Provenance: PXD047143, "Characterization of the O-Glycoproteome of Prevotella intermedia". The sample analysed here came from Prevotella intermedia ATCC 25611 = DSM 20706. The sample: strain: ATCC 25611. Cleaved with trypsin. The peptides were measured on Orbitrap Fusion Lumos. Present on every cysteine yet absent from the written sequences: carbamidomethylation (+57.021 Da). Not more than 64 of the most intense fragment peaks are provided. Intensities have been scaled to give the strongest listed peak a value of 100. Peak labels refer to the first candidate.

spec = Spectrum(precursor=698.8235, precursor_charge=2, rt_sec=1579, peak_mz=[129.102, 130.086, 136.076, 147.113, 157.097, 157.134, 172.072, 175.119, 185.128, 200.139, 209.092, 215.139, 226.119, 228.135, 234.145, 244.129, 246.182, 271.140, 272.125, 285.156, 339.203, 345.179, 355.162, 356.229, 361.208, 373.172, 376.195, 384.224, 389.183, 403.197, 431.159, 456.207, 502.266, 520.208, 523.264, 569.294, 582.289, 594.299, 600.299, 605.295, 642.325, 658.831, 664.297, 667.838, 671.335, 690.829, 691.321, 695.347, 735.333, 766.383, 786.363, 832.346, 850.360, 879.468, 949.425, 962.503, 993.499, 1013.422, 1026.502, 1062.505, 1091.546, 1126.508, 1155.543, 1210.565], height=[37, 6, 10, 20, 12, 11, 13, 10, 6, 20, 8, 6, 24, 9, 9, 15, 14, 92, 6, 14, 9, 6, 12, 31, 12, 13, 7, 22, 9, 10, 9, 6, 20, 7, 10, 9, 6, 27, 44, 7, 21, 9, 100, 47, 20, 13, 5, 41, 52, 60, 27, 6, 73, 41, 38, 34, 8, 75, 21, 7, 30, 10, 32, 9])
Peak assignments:
147.113  y1
234.145  y2
664.297  y6
735.333  y7
850.360  y8
1013.422  y9
1126.508  y10
157.097  b2
271.140  b3
384.224  b4
130.086  y1-NH3
345.179  y3-H2O
600.299  y6-CH4SO
671.335  y7-CH4SO
786.363  y8-CH4SO
832.346  y8-H2O
949.425  y9-CH4SO
1062.505  y10-CH4SO
129.102  a2
356.229  a4
226.119  APG internal
285.156  GNL internal
431.159  PGM(ox)E internal
136.076  Imm-Y
First choice: VGNLYDAPGM(ox)ESK (prob. 75%); else VGNLYDAP(ox)GMESK (prob. 20%)
Localization is not certain.
Measured neutral mass: 1395.632 Da